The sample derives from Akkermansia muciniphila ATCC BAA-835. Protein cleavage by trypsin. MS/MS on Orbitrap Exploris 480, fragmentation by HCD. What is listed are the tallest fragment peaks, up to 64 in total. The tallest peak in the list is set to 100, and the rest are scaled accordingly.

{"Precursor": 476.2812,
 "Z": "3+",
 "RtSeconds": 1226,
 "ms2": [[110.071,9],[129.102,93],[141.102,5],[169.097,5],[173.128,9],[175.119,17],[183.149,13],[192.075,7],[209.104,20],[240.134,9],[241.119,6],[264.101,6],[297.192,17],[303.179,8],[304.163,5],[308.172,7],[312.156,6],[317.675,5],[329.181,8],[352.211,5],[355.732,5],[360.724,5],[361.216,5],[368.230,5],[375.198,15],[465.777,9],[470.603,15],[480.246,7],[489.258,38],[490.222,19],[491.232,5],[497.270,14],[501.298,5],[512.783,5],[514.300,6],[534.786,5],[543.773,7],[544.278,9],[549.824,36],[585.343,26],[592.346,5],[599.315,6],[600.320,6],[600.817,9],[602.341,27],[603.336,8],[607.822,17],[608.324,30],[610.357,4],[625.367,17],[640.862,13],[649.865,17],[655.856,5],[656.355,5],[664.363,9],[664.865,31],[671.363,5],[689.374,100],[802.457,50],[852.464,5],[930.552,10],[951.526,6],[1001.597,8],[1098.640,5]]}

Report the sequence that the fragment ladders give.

Precursor m/z 476.2812 at 3+ works out to 1425.822 Da neutral mass.

Beginning at water plus a proton (19.018), read the y ions from the C-terminus:
y1 175.119: +156.101 = R
y2 303.179: +128.060 = Q
y3 489.258: +186.079 = W
y4 602.341: +113.083 = L/I
y5 689.374: +87.033 = S
y6 802.457: +113.083 = L/I
y7 930.552: +128.095 = K
y8 1001.597: +71.045 = A
y9 1098.640: +97.043 = P
Delta (MH+ - last y): 328.19 = an unresolved gap

Starting from a proton (1.007), the b series reads from the N-terminus:
b(n) 329.181: +328.174 = an unresolved gap
b(n) 497.270: +168.089 = a gap that may be A + P (this step gives no order)
b(n) 625.367: +128.097 = K

That gives [328.174]PAKLSLWQR; these steps do not settle the rest. L stands for leucine or isoleucine, which have the same mass.

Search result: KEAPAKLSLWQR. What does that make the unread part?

328.174 Da is KEA, whose residues add up to 328.175.
Its calculated mass is 1425.809 Da, and the precursor gives 1425.822.

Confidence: 90%
Annotated peaks: 175.12 is y1, 303.18 is y2, 489.26 is y3, 602.34 is y4, 689.37 is y5, 802.46 is y6, 930.55 is y7, 465.78 is y7++, 1001.60 is y8, 501.30 is y8++, 1098.64 is y9, 549.82 is y9++, 585.34 is y10++, 649.87 is y11++, 329.18 is b3, 497.27 is b5, 625.37 is b6, 671.36 is y5-H2O, 640.86 is y11-H2O++, 240.13 is b2-H2O, 241.12 is b2-NH3, 312.16 is b3-NH3, 480.25 is b5-NH3, 360.72 is b7-H2O++, 361.22 is b7-NH3++, 470.60 is precursor-NH3+++, 141.10 is internal-AP-CO, 169.10 is internal-AP, 297.19 is internal-PAK, 368.23 is internal-APAK